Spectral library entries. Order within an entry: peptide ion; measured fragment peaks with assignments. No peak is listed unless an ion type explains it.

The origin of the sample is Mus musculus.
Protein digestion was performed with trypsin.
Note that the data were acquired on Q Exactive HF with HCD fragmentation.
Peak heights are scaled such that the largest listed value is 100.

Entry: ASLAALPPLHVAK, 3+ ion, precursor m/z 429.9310
(110.0715 15) "immonium H";(129.1023 21) "y1-H2O+";(130.0865 17) "y1-NH3+";(131.0816 15) "a2+";(141.0659 6) "b2-H2O+";(143.0815 8) "internal AA";
(147.1126 27) "y1+";(157.1332 28) "internal LA-CO";(159.0765 15) "b2+";(183.1494 10) "internal LP-CO";(185.1285 28) "internal LA";(201.1231 93) "y2-NH3+";
(211.1434 15) "internal LP";(218.1508 7) "y2+";(237.1341 6) "internal HV";(244.1655 14) "a3+";(254.1496 30) "b3-H2O+";(256.1654 24) "internal LAA";
(272.1604 13) "b3+";(325.1875 7) "b4-H2O+";(332.7106 10) "y6++";(343.1988 9) "b4+";(348.2016 5) "internal PLH";(381.2369 100) "y7++";
(445.2552 10) "internal PPLH";(447.2696 6) "internal PLHV";(454.2763 9) "y4+";(615.3586 13) "internal PPLHVA";(664.4130 42) "y6+";(761.4652 88) "y7+"
Conf.: near certain

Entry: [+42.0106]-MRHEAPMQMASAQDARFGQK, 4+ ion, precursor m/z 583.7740
(101.0714 21) "immonium Q";(102.0554 12) "immonium E";(104.0534 14) "immonium M";(110.0718 12) "immonium H";(120.0810 11) "immonium F";(129.1025 20) "y1-H2O+";
(130.0865 12) "y1-NH3+";(131.0816 7) "internal AS-CO";(147.1127 22) "y1+";(159.0770 7) "internal AS";(201.1055 20) "internal PM-CO";(203.0842 7) "internal MA";
(229.0993 12) "internal PM";(260.1064 12) "internal MQ";(298.6343 30) "b4++";(330.1587 10) "b2+";(334.1523 65) "b5++";(353.7029 21) "y6++";
(357.1591 22) "internal PMQ";(382.6789 43) "b6++";(448.2033 8) "b7++";(467.2195 23) "b3+";(510.7648 13) "y9++";(512.2282 32) "b8++";
(554.2764 29) "y10++";(589.7986 37) "y11++";(596.2603 41) "b4+";(639.3030 17) "a5+";(655.3191 29) "y12++";(667.2979 100) "b5+";
(706.3973 19) "y6+";(710.3436 11) "y13-H2O++";(710.8367 32) "y13-NH3++";(719.3463 16) "y13++";(784.8661 10) "y14++";(821.4239 20) "y7+";
(833.3939 7) "y15++";(867.3909 9) "a7+";(895.3821 22) "b7+";(949.4817 13) "y8+";(1020.5225 11) "y9+";(1023.4495 8) "b8+";
(1107.5551 16) "y10+";(1178.5892 11) "y11+"
Conf.: near certain

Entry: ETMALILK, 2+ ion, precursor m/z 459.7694
(102.0554 21) "a1+";(104.0532 100) "immonium M";(129.1023 69) "y1-H2O+";(130.0863 65) "y1-NH3+";(147.1126 96) "y1+";(157.1331 9) "internal AL-CO";
(175.0897 8) "internal MA-CO";(185.1285 12) "internal AL";(199.1810 19) "internal LI-CO";(203.0840 18) "internal MA";(203.1034 19) "a2+";(213.0859 22) "b2-H2O+";
(227.1753 24) "internal LI";(231.0955 8) "b2+";(242.1863 15) "y2-H2O+";(260.1965 88) "y2+";(298.2113 31) "internal ALI";(316.1685 34) "internal MAL";
(344.1273 57) "b3-H2O+";(373.2808 50) "y3+";(411.2950 7) "internal ALIL";(415.1638 45) "b4-H2O+";(429.2509 14) "internal MALI";(486.3648 43) "y4+";
(528.2477 8) "b5-H2O+";(557.4028 86) "y5+";(688.4425 48) "y6+";(789.4899 8) "y7+"
Conf.: near certain

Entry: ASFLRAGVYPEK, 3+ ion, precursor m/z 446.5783
(120.0811 97) "immonium F";(129.1025 64) "y1-H2O+";(130.0865 61) "y1-NH3+";(131.0816 74) "a2+";(136.0758 100) "immonium Y";(147.1129 86) "y1+";
(159.0766 45) "b2+";(199.1077 20) "internal PE-CO";(227.1024 37) "internal PE";(258.1452 25) "y2-H2O+";(276.1556 23) "y2+";(355.1967 10) "y3-H2O+";
(373.2082 89) "y3+";(516.7956 41) "y9++";(536.2723 18) "y4+";(590.3295 51) "y10++";(633.8450 40) "y11++"
Conf.: near certain

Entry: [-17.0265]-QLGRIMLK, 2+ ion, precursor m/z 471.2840
(101.0713 6) "immonium Q";(104.0531 18) "immonium M";(129.1023 67) "y1-H2O+";(130.0863 66) "y1-NH3+";(147.1127 100) "y1+";(197.1285 12) "a2+";
(242.1869 6) "y2-H2O+";(260.1968 37) "y2+";(421.2210 4) "b4-NH3+";(438.2451 25) "b4+";(504.3241 4) "y4+";(523.3344 9) "a5+";
(534.3022 8) "b5-NH3+";(551.3315 47) "b5+";(654.3755 23) "a6+";(664.3541 6) "b6-H2O+";(682.3693 74) "b6+";(767.4601 58) "a7+";
(795.4530 41) "b7+"
Conf.: very likely